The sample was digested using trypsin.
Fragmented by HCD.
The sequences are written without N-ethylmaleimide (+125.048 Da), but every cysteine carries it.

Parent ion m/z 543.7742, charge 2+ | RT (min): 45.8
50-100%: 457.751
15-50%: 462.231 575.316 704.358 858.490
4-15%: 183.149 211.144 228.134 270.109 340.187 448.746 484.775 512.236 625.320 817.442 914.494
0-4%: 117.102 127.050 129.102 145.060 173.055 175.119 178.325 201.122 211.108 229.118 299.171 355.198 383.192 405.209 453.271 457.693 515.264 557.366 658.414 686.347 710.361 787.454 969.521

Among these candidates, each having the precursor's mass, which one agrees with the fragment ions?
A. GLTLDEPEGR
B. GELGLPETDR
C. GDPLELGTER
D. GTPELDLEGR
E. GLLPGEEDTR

C
Looking at matched b and y ions, we get 2 for A, 2 for B, 14 for C, 2 for D and 2 for E.

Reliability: almost certain, 99%
Ions assigned:
- a2, 145.06
- b2, 173.06
- y1, 175.12
- int PL-CO, 183.15
- int PL, 211.14
- b3, 270.11
- int PLE, 340.19
- a4, 355.20
- b4, 383.19
- y3, 405.21
- y8-H2O 2+, 448.75
- int PLEL, 453.27
- y8 2+, 457.75
- y4, 462.23
- b5, 512.24
- y9 2+, 515.26
- y5, 575.32
- b6, 625.32
- y6-H2O, 686.35
- y6, 704.36
- y7, 817.44
- y8, 914.49
Likely also present: VQAETPSLLK (2+, m/z 543.31): b2 228.13, b3 299.17, y5 557.37, y6 658.41, y7 787.45, y8 858.49